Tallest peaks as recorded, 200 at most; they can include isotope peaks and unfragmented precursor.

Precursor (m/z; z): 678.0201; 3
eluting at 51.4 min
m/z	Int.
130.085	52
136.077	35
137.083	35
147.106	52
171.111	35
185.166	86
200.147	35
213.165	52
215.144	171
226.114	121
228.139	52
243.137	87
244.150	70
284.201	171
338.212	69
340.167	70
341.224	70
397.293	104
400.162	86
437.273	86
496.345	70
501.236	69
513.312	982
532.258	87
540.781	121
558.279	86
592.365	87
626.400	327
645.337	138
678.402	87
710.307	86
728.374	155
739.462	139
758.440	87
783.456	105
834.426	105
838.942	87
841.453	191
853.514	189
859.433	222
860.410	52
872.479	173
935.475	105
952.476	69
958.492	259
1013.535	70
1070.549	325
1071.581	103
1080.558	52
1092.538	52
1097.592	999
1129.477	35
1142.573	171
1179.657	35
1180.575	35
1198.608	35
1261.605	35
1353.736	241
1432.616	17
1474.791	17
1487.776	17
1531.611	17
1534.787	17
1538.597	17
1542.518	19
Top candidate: EIIVTDYTPQNLQELQK [90%]
Molecular formula: C90H146N22O31
Precursor mass error: -6.9 ppm
Share of listed intensity explained: 33%
Backbone bonds with an ion: 7 of 16
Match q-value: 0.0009
Neutral mass: 2031.038 Da
Fragment matches: 1097.592 [y9+] | 872.479 [y7+] | 215.144 [a2+] | 1142.573 [b10-H2O+] | 645.337 [y5+] | 540.781 [y9-NH3++] | 834.426 [b7+] | 935.475 [b8+] | 243.137 [b2+] | 758.440 [y6+] | 838.942 [y14++] | 437.273 [b4-H2O+] | 340.167 [int(PQN)] | 338.212 [b3-H2O+] | 130.085 [y1-NH3+] | 1080.558 [y9-NH3+] | 136.077 [Y immonium] | 1198.608 [y10+]

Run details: For digestion, trypsin was used.